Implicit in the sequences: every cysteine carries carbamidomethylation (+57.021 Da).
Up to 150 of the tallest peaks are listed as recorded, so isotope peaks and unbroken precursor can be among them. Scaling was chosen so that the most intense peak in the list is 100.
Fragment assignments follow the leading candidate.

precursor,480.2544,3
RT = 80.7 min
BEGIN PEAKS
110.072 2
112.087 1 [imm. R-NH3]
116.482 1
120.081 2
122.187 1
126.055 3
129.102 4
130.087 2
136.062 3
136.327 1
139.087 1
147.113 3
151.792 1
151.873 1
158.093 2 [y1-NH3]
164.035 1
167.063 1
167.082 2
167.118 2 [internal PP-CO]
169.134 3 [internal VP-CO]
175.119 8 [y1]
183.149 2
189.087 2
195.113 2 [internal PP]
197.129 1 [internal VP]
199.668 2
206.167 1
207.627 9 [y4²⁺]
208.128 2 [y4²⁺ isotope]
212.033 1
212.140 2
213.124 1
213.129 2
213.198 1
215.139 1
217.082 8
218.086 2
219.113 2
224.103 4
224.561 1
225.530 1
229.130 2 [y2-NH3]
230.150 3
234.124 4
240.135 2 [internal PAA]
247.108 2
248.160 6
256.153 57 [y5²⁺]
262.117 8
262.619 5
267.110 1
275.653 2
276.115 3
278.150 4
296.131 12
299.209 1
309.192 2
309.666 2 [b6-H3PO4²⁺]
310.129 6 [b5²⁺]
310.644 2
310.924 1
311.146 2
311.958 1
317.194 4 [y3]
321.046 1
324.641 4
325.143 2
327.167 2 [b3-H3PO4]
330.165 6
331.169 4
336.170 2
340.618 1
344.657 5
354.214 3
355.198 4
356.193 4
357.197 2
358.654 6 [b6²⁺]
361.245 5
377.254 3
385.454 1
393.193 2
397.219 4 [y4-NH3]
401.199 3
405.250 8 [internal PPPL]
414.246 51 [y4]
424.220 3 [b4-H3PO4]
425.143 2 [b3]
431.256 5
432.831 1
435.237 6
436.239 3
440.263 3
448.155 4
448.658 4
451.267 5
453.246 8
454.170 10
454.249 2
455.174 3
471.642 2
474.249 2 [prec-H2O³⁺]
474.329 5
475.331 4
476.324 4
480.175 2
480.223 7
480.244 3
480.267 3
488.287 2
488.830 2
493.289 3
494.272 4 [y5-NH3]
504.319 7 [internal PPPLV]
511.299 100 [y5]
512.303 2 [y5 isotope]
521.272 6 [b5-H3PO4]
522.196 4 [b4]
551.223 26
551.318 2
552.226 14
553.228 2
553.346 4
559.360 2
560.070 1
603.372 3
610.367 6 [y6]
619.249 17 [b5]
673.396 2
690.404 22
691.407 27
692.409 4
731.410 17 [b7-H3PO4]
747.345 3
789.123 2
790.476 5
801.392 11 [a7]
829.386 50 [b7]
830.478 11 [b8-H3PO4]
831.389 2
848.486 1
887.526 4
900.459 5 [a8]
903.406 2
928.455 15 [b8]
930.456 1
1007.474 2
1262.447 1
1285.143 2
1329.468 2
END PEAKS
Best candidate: KDT(ph)PPPLVPPAAR
Confidence: 0.98
Not ruled out: none in contention
Formula: C62H104N17O20P
Precursor mass error: +2.3 ppm
Bonds covered: 9 of 12
Measured neutral mass: 1437.741 Da
Stretches of unproven order: K1-T3

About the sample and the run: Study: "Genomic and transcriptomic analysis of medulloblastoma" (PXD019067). Source species: Mus musculus. The sample: material: cerebellar neural progenitor cells (primary culture); extract: phosphopeptides. For digestion, trypsin was used. Data acquired on LTQ Orbitrap Elite.